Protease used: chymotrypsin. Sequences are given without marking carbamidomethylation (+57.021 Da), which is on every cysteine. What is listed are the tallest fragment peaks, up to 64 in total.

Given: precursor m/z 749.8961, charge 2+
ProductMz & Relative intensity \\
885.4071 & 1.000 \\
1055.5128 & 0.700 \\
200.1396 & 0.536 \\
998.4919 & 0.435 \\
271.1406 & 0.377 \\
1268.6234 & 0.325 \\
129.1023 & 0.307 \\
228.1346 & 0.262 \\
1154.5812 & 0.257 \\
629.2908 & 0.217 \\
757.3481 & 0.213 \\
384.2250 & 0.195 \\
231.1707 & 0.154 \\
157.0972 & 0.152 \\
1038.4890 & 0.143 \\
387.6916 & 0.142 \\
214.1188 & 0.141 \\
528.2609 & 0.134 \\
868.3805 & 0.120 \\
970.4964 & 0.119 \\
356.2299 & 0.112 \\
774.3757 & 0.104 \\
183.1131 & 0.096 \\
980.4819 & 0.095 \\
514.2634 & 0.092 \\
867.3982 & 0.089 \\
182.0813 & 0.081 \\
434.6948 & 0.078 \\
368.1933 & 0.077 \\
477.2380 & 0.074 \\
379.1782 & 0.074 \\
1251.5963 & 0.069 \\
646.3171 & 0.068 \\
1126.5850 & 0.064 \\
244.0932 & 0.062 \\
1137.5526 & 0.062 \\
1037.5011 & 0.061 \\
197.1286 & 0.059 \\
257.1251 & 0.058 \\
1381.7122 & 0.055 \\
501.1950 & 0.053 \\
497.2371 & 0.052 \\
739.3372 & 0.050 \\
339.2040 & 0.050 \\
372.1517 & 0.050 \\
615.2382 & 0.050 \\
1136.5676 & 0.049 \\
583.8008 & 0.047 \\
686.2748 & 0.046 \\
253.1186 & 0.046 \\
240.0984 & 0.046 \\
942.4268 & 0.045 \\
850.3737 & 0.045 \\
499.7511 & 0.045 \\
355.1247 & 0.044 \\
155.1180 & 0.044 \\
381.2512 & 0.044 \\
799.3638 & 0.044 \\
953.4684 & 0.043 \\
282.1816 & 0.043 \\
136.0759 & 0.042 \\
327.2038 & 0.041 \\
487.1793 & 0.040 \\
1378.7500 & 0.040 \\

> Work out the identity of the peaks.
231.1707 -> y2+ +IV; 200.1396 -> b2+ +KA; 514.2634 -> b5+ +ANE; 629.2908 -> b6+ +D; 757.3481 -> b7+ +Q; 379.1782 -> b7++; 885.4071 -> b8+ +Q; 998.4919 -> b9+ +I; 499.7511 -> b9++; 1055.5128 -> b10+ +G; 528.2609 -> b10++; 1154.5812 -> b11+ +V; 1268.6234 -> b12+ +N; 1381.7122 -> b13+ +I; 327.2038 -> y3-H2O+; 183.1131 -> b2-NH3+; 368.1933 -> b4-NH3+; 497.2371 -> b5-NH3+; 739.3372 -> b7-H2O+; 867.3982 -> b8-H2O+; 868.3805 -> b8-NH3+; 434.6948 -> b8-NH3++; 980.4819 -> b9-H2O+; 1037.5011 -> b10-H2O+; 1038.4890 -> b10-NH3+; 1136.5676 -> b11-H2O+; 1137.5526 -> b11-NH3+; 1251.5963 -> b12-NH3+; 970.4964 -> a9+; 1126.5850 -> a11+; 129.1023 -> GV-CO internal; 157.0972 -> GV internal; 214.1188 -> VN internal; 228.1346 -> NI internal; 244.0932 -> NE internal; 257.1251 -> QQ internal; 271.1406 -> GVN internal; 372.1517 -> DQQ internal; 384.2250 -> IGVN internal; 487.1793 -> NEDQ internal; 501.1950 -> EDQQ internal

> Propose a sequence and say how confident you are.
KAANEDQQIGVNIV, 99%

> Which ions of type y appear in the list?
y2.